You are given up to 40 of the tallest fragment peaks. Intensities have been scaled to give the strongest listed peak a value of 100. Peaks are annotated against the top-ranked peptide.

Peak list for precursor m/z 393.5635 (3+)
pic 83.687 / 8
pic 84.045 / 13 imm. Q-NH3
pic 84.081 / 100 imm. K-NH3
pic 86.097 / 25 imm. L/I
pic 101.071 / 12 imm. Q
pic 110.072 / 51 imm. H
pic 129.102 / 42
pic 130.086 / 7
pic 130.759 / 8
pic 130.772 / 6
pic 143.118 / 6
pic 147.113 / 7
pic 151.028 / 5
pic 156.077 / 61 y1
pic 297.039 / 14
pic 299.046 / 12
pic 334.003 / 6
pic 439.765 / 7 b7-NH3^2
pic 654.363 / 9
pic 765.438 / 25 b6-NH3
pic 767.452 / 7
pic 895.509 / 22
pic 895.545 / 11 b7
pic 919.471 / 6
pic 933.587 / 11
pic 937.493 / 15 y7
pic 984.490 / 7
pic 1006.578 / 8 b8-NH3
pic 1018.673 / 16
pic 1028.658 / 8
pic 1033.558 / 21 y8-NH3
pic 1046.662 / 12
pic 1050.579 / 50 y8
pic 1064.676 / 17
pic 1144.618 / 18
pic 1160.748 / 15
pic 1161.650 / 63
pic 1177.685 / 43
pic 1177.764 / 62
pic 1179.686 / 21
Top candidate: KLRQQQLQH
Chance of being right: 50%
Runners-up: KLRQQQIQH [50%]
These differ only by I and L, which have the same mass.
Measured neutral mass: 1177.669 Da

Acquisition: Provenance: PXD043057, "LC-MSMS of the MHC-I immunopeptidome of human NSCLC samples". The material is from Homo sapiens. Sample details: material: lung tumor tissue; clinical group: non-small cell lung carcinoma; extract: MHC class I immunoprecipitation (W6/32), eluted peptides. A protease was not used on the sample before the peptides were measured. The spectra were recorded on orbitrap.